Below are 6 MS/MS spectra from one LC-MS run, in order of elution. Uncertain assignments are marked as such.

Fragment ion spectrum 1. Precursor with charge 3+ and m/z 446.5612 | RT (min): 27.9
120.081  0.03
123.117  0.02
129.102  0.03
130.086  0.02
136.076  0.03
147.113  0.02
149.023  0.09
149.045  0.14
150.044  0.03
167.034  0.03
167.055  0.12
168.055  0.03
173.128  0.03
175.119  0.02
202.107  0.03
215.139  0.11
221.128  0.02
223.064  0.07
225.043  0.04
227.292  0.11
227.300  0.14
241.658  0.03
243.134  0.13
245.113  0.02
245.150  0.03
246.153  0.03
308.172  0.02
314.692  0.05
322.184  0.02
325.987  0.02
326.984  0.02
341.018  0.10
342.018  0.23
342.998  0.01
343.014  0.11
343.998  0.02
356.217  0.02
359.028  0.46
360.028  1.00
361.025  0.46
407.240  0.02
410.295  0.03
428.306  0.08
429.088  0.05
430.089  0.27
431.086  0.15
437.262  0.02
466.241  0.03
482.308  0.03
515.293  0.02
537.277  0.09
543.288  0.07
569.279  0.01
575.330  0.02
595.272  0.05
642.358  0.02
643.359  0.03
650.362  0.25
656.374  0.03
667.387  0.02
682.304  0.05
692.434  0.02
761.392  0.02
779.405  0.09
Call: SIRGELSGDFEK - 0.85
Chemical formula: C57H92N16O21
Theoretical neutral mass: 1336.6623 Da
Error: -0.4 ppm
Matched intensity: 7%
Cleavages seen: 5 of 11
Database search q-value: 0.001
Assignments: immonium F 120.081, y_1-H2O 129.102, y_1-NH3 130.086, y_1 147.113, a_2 173.128, a_5 515.293, b_5 543.288, y_10²⁺ 569.279, y_5 595.272, b_6 656.374, y_6 682.304

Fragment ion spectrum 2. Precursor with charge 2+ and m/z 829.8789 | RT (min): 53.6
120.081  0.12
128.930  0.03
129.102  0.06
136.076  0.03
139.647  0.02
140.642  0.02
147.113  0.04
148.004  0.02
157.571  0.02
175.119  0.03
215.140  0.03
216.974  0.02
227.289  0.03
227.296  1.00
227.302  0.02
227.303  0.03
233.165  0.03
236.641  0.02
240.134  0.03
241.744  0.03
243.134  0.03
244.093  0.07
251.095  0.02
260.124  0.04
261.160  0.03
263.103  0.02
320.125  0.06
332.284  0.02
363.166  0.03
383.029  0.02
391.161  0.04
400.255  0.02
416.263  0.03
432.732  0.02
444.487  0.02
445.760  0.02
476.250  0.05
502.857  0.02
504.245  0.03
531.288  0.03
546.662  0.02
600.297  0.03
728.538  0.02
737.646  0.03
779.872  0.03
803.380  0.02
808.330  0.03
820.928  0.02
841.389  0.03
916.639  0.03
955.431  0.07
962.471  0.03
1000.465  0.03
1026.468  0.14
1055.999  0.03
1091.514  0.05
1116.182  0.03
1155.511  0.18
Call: AGDFLEANYM(+15.99)N(+0.98)LQR - 0.95
Chemical formula: C71H107N19O25S
Theoretical neutral mass: 1657.7406 Da
Error: +1.6 ppm
Matched intensity: 33%
Cleavages seen: 9 of 13
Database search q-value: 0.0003
Assignments: immonium F 120.081, immonium Y 136.076, y_1 175.119, b_3 244.093, internal GDF 320.125, a_4 363.166, b_4 391.161, y_3 416.263, a_5 476.250, b_5 504.245, y_4 531.288, y_6 841.389, y_7 955.431, y_8-CH4SO 962.471, y_8 1026.468, y_9-CH4SO 1091.514, y_9 1155.511

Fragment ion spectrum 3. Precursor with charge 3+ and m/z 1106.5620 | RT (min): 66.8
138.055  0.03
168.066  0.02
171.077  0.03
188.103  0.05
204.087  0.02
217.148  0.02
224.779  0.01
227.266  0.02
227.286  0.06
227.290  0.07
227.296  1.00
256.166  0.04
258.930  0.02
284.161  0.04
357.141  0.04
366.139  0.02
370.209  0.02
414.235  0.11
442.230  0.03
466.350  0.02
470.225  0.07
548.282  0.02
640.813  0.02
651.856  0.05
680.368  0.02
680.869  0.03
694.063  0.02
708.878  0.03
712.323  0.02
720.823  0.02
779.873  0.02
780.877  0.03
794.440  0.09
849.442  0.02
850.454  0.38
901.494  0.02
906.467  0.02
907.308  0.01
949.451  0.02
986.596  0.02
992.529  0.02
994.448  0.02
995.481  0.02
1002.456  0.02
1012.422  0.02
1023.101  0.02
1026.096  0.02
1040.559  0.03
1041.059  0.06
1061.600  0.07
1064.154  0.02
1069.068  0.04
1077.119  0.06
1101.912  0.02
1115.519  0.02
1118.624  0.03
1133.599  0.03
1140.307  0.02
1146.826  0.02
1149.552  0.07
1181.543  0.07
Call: GEP(+15.99)GIP(+15.99)GDQGLQGP(+15.99)PGIP(+15.99)GIGGPSGPIGPP(+15.99)GIP(+15.99)GPK - 0.20 or GEP(+15.99)GIP(+15.99)GDQGLQGPP(+15.99)GIP(+15.99)GIGGPSGPIGP(+15.99)PGIP(+15.99)GPK - 0.20
Assignments under the best match: y_3-NH3 284.161, b_4 357.141, y_4 414.235, a_5 442.230, b_5 470.225, y_14²⁺ 651.856, y_15²⁺ 680.368, y_15²⁺ M+1 680.869, y_16²⁺ 708.878, y_8 794.440, y_19²⁺ 850.454, y_23²⁺ 1040.559, y_23²⁺ M+1 1041.059, y_11 1061.600, y_24²⁺ 1069.068, y_12 1118.624, b_12 1181.543

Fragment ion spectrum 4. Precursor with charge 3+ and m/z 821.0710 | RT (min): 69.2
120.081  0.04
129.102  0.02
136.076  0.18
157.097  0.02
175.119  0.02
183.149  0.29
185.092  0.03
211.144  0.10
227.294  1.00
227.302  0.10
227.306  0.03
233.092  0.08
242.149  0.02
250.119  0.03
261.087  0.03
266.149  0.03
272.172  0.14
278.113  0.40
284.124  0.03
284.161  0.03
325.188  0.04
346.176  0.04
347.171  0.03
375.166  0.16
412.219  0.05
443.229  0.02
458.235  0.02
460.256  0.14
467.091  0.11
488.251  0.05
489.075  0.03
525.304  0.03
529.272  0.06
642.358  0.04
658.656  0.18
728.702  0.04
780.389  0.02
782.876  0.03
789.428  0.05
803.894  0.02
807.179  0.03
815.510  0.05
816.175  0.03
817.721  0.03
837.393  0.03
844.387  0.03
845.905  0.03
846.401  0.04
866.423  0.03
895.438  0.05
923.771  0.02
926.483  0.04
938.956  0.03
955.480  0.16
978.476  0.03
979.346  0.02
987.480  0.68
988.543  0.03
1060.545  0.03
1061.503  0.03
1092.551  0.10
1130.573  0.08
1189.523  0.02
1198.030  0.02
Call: YNPIPSVQLM(+15.99)GN(+0.98)GFHFLAGEPR - 0.90 or YNPIPSVQ(+0.98)LM(+15.99)GNGFHFLAGEPR - 0.05
Chemical formula: C112H165N29O32S
Theoretical neutral mass: 2460.1896 Da
Error: +0.6 ppm
Matched intensity: 63%
Cleavages seen: 14 of 21
Assignments under the best match: immonium F 120.081, immonium Y 136.076, internal PS-CO 157.097, y_1 175.119, internal PI-CO 183.149, internal PS 185.092, internal PI 211.144, internal QL 242.149, a_2 250.119, b_2-NH3 261.087, internal PSV-H2O 266.149, y_2 272.172, b_2 278.113, internal GEP 284.124, internal PSV 284.161, internal NPI 325.188, a_3 347.171, b_3 375.166, internal PSVQ 412.219, y_4 458.235, a_4 460.256, b_4 488.251, internal PSVQL 525.304, y_5 529.272, y_6 642.358, y_20³⁺ 728.702, y_7 789.428, y_15-NH3²⁺ 837.393, y_15²⁺ 845.905, y_15²⁺ M+1 846.401, y_16²⁺ 895.438, y_8 926.483, y_17²⁺ 938.956, y_18-CH4SO²⁺ 955.480, y_18-H2O²⁺ 978.476, y_18²⁺ 987.480, y_20-CH4SO²⁺ 1060.545, y_20²⁺ 1092.551, y_10 1130.573

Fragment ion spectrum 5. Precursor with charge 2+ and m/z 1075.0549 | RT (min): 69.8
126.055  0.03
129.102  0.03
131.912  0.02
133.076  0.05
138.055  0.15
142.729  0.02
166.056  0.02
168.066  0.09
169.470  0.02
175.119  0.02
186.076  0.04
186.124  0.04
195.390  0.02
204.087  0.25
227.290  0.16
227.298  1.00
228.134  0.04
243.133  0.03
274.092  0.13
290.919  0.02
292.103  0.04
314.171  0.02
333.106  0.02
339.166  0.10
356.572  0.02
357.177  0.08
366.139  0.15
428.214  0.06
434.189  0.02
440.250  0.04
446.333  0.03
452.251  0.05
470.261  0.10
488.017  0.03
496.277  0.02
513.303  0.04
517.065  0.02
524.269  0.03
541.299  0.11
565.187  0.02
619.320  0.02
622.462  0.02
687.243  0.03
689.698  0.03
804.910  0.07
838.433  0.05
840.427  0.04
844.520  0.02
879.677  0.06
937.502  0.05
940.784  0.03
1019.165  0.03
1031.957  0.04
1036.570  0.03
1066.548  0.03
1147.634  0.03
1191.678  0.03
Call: EINLAPDSSSVVVSGLM(+31.99)VATK - 0.25
Assignments: y_1-H2O 129.102, b_2 243.133, b_3-H2O 339.166, b_3 357.177, b_4-H2O 452.251, b_4 470.261, a_5 513.303, b_5-NH3 524.269, b_5 541.299, y_16²⁺ 804.910, y_8 838.433, y_17²⁺ 840.427, y_9 937.502, y_10 1036.570, precursor-NH3²⁺ 1066.548

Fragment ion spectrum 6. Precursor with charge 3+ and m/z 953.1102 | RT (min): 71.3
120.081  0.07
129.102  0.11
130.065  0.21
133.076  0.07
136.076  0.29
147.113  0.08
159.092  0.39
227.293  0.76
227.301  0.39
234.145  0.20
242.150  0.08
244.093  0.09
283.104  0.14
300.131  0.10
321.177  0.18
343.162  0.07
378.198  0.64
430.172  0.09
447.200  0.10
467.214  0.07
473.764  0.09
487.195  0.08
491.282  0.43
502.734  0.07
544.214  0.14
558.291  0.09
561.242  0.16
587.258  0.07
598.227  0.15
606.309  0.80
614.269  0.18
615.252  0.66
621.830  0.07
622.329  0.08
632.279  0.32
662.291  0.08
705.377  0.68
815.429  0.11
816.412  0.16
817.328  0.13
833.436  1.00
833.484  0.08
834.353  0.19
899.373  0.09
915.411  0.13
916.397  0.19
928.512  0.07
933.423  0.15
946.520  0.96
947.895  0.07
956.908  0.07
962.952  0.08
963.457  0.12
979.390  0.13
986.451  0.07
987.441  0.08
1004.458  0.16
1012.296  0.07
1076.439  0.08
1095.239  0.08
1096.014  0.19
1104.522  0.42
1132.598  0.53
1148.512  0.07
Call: QGNFNAW(+15.99)VAGSYGNDQWLQVDLGSSK - 0.90
Chemical formula: C126H181N35O42
Theoretical neutral mass: 2856.3103 Da
Error: -0.5 ppm
Matched intensity: 80%
Cleavages seen: 18 of 25
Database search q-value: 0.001
Assignments: immonium F 120.081, y_1-H2O 129.102, immonium Y 136.076, y_1 147.113, immonium W 159.092, y_2 234.145, internal LQ 242.150, internal DQ 244.093, b_3-NH3 283.104, b_3 300.131, y_3 321.177, internal QVD 343.162, y_4 378.198, b_4-NH3 430.172, b_4 447.200, y_9²⁺ 473.764, y_5 491.282, b_5-NH3 544.214, y_10-NH3²⁺ 558.291, b_5 561.242, y_6 606.309, b_6-H2O 614.269, b_6-NH3 615.252, y_11-H2O²⁺ 621.830, y_11-H2O²⁺ M+1 622.329, b_6 632.279, y_7 705.377, y_8-H2O 815.429, y_8-NH3 816.412, b_7-NH3 817.328, y_8 833.436, b_7 834.353, b_8-H2O 915.411, b_8-NH3 916.397, y_9-H2O 928.512, b_8 933.423, y_9 946.520, y_18²⁺ 962.952, y_18²⁺ M+1 963.457, b_9-H2O 986.451, b_9-NH3 987.441, b_9 1004.458, y_20-H2O²⁺ 1104.522, y_10 1132.598, b_11 1148.512

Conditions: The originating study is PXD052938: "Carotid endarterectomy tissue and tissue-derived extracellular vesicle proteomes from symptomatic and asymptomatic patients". The sample was taken from Homo sapiens. Proteolysis: trypsin. The spectra come from Orbitrap Exploris 480, and fragmentation was by HCD.